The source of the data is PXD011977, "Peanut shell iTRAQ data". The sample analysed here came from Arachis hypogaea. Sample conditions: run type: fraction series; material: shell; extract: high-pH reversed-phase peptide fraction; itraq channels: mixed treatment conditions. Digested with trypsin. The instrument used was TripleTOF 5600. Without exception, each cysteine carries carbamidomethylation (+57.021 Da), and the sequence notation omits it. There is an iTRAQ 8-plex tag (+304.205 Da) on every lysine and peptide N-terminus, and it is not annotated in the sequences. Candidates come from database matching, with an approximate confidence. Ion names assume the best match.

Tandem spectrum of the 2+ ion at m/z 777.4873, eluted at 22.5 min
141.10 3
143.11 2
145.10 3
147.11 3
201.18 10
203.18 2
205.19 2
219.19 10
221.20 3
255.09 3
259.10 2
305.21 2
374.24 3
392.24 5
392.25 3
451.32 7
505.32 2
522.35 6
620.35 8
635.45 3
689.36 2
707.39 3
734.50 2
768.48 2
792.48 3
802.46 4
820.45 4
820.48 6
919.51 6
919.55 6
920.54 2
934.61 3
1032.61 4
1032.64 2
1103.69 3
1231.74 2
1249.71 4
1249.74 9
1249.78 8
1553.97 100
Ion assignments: 392.24 [b_1]; 451.32 [y_1]; 505.32 [b_2]; 522.35 [y_2]; 620.35 [b_3]; 635.45 [y_3]; 707.39 [b_4]; 734.50 [y_4]; 768.48 [prec-H2O^2]; 802.46 [b_5-H2O]; 820.48 [b_5]; 919.55 [b_6]; 934.61 [y_6]; 1032.61 [b_7]; 1553.97 [prec]
Potential peptides:
  SIDSLVIAK (confidence 99%)
Precursor mass error: -3.2 ppm | Bonds covered: 8 of 8 | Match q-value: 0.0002 | From protein: Protein disulfide-isomerase (Ahy_B08g094091, A0A444Y833)